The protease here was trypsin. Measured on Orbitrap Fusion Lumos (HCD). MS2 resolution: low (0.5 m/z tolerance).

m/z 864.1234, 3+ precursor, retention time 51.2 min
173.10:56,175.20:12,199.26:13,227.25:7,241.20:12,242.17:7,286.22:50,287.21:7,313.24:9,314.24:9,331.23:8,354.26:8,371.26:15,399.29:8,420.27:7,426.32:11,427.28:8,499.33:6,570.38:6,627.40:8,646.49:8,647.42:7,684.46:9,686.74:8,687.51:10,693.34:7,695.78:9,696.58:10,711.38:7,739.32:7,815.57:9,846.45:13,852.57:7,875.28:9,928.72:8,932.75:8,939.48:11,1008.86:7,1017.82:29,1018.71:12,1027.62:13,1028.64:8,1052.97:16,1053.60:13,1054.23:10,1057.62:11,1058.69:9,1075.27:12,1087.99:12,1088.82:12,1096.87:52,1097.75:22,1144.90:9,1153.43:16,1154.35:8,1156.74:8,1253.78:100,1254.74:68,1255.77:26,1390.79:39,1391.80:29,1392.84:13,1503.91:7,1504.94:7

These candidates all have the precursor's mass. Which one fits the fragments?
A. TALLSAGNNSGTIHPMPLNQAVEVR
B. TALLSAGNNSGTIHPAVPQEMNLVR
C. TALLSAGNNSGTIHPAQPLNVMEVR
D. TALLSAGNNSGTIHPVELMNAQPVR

Select D (TALLSAGNNSGTIHPVELMNAQPVR).

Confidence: 99%
Labelled peaks:
* 173.10 = b2
* 175.20 = y1
* 286.22 = b3
* 354.26 = y3-NH3
* 371.26 = y3
* 399.29 = b4
* 499.33 = y4
* 570.38 = y5
* 627.40 = y11++
* 684.46 = y6
* 695.78 = y12++
* 711.38 = b8-NH3
* 815.57 = y7
* 875.28 = y16++
* 928.72 = y8
* 1017.82 = y19++
* 1052.97 = y20++
* 1057.62 = y9
* 1058.69 = y9 isotope
* 1096.87 = y21++
* 1153.43 = y22++
* 1156.74 = y10
* 1253.78 = y11
* 1254.74 = y11 isotope
* 1390.79 = y12
* 1391.80 = y12 isotope
* 1503.91 = y13
* 1504.94 = y13 isotope